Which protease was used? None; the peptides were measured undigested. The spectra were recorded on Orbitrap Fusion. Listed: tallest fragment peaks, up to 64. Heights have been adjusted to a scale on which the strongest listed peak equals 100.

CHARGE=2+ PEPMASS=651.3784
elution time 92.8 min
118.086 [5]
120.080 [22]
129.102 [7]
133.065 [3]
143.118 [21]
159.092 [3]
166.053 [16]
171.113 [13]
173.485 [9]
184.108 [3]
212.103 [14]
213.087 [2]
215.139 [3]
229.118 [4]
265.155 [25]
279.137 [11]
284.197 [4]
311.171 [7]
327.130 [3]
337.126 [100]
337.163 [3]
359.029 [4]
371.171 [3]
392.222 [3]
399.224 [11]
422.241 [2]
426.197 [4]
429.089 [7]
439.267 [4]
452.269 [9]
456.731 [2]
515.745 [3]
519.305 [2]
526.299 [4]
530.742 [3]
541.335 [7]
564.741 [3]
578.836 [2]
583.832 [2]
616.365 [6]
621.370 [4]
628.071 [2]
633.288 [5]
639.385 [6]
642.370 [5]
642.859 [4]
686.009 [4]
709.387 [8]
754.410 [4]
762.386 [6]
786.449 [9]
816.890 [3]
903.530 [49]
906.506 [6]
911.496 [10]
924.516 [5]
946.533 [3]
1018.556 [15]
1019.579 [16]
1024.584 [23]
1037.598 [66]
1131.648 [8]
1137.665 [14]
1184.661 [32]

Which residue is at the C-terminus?
Valine, i.e. V.

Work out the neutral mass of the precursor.
It is 1300.742 Da, since (m/z − 1.00728) × 2 gives that value.

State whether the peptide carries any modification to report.
The answer is no.

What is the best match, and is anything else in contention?
#1 GLLDPNVKSIFV (99%)

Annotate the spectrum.
118.086 (y1) | 265.155 (y2) | 903.530 (y8) | 452.269 (y8++) | 1018.556 (y9) | 1131.648 (y10) | 171.113 (b2) | 284.197 (b3) | 399.224 (b4) | 709.387 (b7) | 924.516 (b9) | 1037.598 (b10) | 519.305 (b10++) | 1184.661 (b11) | 906.506 (b9-H2O) | 1019.579 (b10-H2O) | 583.832 (b11-H2O++) | 143.118 (a2) | 642.370 (parent-H2O++) | 642.859 (parent-NH3++) | 184.108 (internal PN-CO) | 212.103 (internal PN) | 213.087 (internal DP) | 229.118 (internal LD) | 311.171 (internal PNV) | 327.130 (internal DPN) | 426.197 (internal DPNV) | 439.267 (internal PNVK) | 526.299 (internal PNVKS) | 639.385 (internal PNVKSI) | 120.080 (immonium F)

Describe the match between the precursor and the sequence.
The computed m/z is 651.3768; the error is therefore +2.4 ppm.